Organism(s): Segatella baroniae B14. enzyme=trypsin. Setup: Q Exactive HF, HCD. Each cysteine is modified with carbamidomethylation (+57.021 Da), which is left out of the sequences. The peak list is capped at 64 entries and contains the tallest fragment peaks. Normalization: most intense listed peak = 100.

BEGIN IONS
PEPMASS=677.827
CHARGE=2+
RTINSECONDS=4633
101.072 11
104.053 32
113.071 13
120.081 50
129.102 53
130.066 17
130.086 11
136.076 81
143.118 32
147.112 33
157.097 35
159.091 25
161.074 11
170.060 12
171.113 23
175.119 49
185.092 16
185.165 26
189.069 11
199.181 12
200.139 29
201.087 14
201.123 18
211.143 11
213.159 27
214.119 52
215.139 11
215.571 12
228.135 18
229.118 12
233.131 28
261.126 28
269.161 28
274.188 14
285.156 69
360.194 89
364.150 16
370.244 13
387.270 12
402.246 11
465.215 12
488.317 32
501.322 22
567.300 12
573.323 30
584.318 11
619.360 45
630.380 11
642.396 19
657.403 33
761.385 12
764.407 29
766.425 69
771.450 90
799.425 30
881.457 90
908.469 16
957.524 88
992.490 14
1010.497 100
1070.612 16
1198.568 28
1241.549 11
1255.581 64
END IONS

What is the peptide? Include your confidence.
VGGMEDFMTLVR [firm]

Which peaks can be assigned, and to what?
1010.497 = y8; 881.457 = y7; 766.425 = y6; 1255.581 = y11; 129.102 = a2; 214.119 = b3; 120.081 = F immonium; 175.119 = y1; 619.360 = y5; 157.097 = b2; 488.317 = y4; 104.053 = M immonium; 1198.568 = y10; 992.490 = y8-H2O; 274.188 = y2; 370.244 = y3-NH3; 387.270 = y3
Likely co-fragmented peptide: GINLWNGVVNLR, 2+, precursor 677.88. Ions: 171.113 = b2; 285.156 = b3; 402.246 = y3; 584.318 = b5; 657.403 = y6; 771.450 = y7; 957.524 = y8; 1070.612 = y9